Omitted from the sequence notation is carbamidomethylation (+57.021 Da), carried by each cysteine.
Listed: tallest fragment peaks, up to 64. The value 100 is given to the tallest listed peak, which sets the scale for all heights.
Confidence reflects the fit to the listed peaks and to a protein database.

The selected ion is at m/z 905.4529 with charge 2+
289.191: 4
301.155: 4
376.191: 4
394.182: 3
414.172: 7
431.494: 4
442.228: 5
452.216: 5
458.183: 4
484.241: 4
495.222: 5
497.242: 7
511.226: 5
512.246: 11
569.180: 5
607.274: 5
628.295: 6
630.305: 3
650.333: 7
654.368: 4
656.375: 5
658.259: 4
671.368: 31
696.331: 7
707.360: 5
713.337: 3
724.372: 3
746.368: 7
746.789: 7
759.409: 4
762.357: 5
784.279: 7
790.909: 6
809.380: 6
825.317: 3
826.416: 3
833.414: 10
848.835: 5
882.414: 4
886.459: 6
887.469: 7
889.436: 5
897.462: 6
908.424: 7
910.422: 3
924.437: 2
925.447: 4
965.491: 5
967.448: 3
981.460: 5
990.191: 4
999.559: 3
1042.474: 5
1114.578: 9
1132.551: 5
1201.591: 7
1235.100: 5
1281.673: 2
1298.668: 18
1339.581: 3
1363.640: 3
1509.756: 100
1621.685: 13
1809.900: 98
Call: TAGAPNPSDLGASPPSTAAK
Confidence: 99%
PTMs: none
Calculated mass: 1808.8905 Da
Backbone bonds with an ion: 10 of 19
Stretches of unproven order: T1-G3, P5-N6, A12-S13, P14-T17, A18-K20
What each peak is:
289.191: 4 y3
301.155: 4 b4
376.191: 4 n/a
394.182: 3 n/a
414.172: 7 n/a
431.494: 4 n/a
442.228: 5 n/a
452.216: 5 n/a
458.183: 4 n/a
484.241: 4 n/a
495.222: 5 b6-NH3
497.242: 7 n/a
511.226: 5 n/a
512.246: 11 b6
569.180: 5 n/a
607.274: 5 n/a
628.295: 6 n/a
630.305: 3 n/a
650.333: 7 n/a
654.368: 4 n/a
656.375: 5 n/a
658.259: 4 n/a
671.368: 31 y7
696.331: 7 b8
707.360: 5 n/a
713.337: 3 n/a
724.372: 3 n/a
746.368: 7 y16-H2O++
746.789: 7 n/a
759.409: 4 n/a
762.357: 5 n/a
784.279: 7 n/a
790.909: 6 y17++
809.380: 6 n/a
825.317: 3 n/a
826.416: 3 n/a
833.414: 10 n/a
848.835: 5 n/a
882.414: 4 n/a
886.459: 6 y10
887.469: 7 n/a
889.436: 5 n/a
897.462: 6 n/a
908.424: 7 n/a
910.422: 3 n/a
924.437: 2 b10
925.447: 4 n/a
965.491: 5 n/a
967.448: 3 n/a
981.460: 5 b11
990.191: 4 n/a
999.559: 3 y11
1042.474: 5 n/a
1114.578: 9 y12
1132.551: 5 n/a
1201.591: 7 y13
1235.100: 5 n/a
1281.673: 2 n/a
1298.668: 18 y14
1339.581: 3 n/a
1363.640: 3 n/a
1509.756: 100 y16
1621.685: 13 n/a
1809.900: 98 precursor

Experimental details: The biological material was derived from Chlamydomonas reinhardtii. Recorded for this sample: material: purified mitochondria; extract: immunoprecipitation eluate. Protease used: trypsin. The experiment used Q Exactive as its mass spectrometer.